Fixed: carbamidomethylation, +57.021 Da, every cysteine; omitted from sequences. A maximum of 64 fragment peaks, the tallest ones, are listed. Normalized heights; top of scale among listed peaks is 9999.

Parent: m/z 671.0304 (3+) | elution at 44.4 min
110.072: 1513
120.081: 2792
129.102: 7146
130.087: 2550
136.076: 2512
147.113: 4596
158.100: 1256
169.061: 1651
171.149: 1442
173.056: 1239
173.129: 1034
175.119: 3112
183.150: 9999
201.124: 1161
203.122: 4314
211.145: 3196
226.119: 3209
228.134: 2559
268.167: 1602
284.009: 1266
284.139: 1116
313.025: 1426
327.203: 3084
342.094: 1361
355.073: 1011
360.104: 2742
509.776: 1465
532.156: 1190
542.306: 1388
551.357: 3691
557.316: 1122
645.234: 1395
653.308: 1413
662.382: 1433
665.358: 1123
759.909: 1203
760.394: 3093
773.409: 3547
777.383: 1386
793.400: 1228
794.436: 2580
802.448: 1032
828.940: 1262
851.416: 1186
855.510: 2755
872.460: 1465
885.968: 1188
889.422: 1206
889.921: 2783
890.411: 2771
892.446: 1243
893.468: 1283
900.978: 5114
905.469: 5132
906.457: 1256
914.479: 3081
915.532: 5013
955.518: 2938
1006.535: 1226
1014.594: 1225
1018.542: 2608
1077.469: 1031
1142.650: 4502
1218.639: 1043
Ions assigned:
* 147.11 = y1
* 662.38 = y5
* 905.47 = y7
* 1018.54 = y8
* 509.78 = y8++
* 1218.64 = y10
* 759.91 = y13++
* 872.46 = y15++
* 900.98 = y16++
* 211.15 = b2
* 268.17 = b3
* 129.10 = y1-H2O
* 130.09 = y1-NH3
* 773.41 = y6-NH3
* 557.32 = y9-H2O++
* 892.45 = y16-NH3++
* 183.15 = a2
* 665.36 = precursor-NH3+++
* 110.07 = Imm-H
Top hit: PLGPQSNVSLLDQHQHLK
Confidence in the match: 0.90
Other candidates: none close
Modified residues: none
Elemental formula: C88H143N27O27
Theoretical neutral mass: 2010.0647 Da
Explained intensity: 38%
Bonds covered: 8 of 17
From protein: Probable ATP-dependent RNA helicase DDX41 (DDX41, Q9UJV9)
Position in protein: 78-95
Taxon: Homo sapiens
Observed mass: 2010.069 Da
Order taken from the database: P1-L2, P4-Q5, S6-V8, S9-L10, D12-Q13, H14-L17

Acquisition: Source species: Homo sapiens. For these spectra the fragmentation method was HCD.